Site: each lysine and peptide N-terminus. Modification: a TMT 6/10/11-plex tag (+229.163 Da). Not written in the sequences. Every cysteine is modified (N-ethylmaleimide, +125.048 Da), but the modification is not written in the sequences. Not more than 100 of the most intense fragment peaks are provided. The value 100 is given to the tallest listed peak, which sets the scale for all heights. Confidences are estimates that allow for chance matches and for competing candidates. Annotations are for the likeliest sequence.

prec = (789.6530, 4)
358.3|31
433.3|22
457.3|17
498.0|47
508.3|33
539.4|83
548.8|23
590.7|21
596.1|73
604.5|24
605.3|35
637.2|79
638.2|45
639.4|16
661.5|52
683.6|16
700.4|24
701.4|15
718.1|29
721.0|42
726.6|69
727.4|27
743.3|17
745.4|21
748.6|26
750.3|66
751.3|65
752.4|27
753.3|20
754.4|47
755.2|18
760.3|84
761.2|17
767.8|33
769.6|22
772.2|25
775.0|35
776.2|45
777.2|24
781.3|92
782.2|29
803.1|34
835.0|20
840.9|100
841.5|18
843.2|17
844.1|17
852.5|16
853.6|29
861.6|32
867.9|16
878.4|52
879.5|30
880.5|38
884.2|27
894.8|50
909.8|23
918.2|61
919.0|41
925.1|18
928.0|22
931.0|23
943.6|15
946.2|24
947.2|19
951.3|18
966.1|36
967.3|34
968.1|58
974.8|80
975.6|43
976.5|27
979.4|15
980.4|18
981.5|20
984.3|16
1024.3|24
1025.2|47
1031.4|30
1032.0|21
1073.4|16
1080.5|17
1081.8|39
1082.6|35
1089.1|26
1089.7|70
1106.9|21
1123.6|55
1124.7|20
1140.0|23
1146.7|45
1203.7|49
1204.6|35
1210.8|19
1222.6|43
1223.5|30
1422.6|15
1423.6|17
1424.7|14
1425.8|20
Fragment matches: b6²⁺ = 433.3, y3 = 508.3, y4 = 637.2, b10²⁺ = 661.5, b16³⁺ = 683.6, b11²⁺ = 718.1, b17³⁺ = 726.6, y5 = 750.3, b12²⁺ = 775.0, y13²⁺ = 861.6, y6 = 878.4, y6 13C = 879.5, y14²⁺ = 918.2, y15²⁺ = 974.8, y7 = 979.4, y16²⁺ = 1031.4, y17²⁺ = 1081.8, b17²⁺ = 1089.1, b18²⁺ = 1140.0, b19²⁺ = 1203.7, y9 = 1222.6, y9 13C = 1223.5
Rank 1: HPN[Deamidated]GTQETILLNHTFNETQIEWFR
How sure: probable, 90%
Could also be: HPNGTQ[Deamidated]ETILLNHTFNETQIEWFR (outside chance, 5%)
Modified residues: deamidation on N3
Theoretical neutral mass: 3154.5675 Da
Mass error: +4.9 ppm
Intensity explained: 27%
Backbone bonds with an ion: 14 of 23
Protein match: Aconitate hydratase, mitochondrial (Aco2, Q99KI0)
Protein positions: 744-767
Measured neutral mass: 3154.583 Da

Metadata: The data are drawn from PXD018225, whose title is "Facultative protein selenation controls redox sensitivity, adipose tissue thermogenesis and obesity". The sample was taken from Mus musculus. Tissue homogenized with TCEP and iodoacetamide or NEM alkylation, LysC/trypsin digestion, C18 SPE; nanoLC C18 180 min gradient, data-dependent MS/MS on Orbitrap (Fusion/Velos), some experiments with TMT SPS-MS3 quantitation. Digested with trypsin. MS/MS on LTQ Orbitrap Velos, fragmentation by CID. Fragment masses are of low resolution, good to about 0.5 m/z.